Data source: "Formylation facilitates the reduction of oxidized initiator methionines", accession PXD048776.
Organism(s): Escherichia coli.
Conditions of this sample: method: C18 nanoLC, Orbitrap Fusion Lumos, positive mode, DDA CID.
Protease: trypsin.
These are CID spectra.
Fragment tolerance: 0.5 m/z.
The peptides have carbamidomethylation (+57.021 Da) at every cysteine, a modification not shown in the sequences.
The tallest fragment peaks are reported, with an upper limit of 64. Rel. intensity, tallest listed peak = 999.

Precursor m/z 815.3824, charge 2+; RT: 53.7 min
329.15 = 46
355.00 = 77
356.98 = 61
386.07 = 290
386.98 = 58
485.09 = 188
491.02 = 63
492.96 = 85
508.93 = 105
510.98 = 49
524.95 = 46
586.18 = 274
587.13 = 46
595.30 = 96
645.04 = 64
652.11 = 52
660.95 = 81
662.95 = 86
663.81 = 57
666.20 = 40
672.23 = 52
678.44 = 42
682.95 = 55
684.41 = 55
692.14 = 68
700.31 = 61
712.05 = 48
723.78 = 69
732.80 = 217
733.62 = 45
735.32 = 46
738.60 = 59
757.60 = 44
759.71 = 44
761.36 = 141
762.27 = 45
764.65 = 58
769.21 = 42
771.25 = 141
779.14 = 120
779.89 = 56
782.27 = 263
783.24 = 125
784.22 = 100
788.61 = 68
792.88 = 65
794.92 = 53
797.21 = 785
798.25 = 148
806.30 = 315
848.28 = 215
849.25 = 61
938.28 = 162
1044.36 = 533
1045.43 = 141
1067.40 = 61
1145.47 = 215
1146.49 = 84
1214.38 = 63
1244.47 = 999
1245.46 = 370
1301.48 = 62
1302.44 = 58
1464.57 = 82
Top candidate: TGEQFERPVTVGYM[+15.9949]
Match confidence: confident, 99%
Modifications: oxidation on M14
Calculated mass: 1628.7505 Da
Precursor mass error: -0.1 ppm
Explained intensity: 61%
Cleavages seen: 9 of 13
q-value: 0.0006
From protein: DNA-directed RNA polymerase subunit beta (rpoB, P0A8V4)
Measured neutral mass: 1628.750 Da
Cleavage: one end was not made by the enzyme
Order not shown by the fragments: T1-Q4, P8-V9
Ions assigned: {"1244.47": "b11", "1044.36": "b9", "1245.46": "b11 iso1", "806.30": "precursor-H2O 2+", "386.07": "y3", "586.18": "y5", "782.27": "y7", "732.80": "b13 2+", "1145.47": "b10", "848.28": "b7", "485.09": "y4", "938.28": "y8", "1045.43": "b9 iso1", "783.24": "y7 iso1", "662.95": "y11-H2O 2+", "1146.49": "b10 iso1", "1464.57": "b13", "692.14": "b6", "1214.38": "y10", "1301.48": "b12", "1067.40": "y9", "849.25": "b7 iso1", "1302.44": "b12 iso1", "386.98": "y3 iso1", "587.13": "y5 iso1", "329.15": "y2"}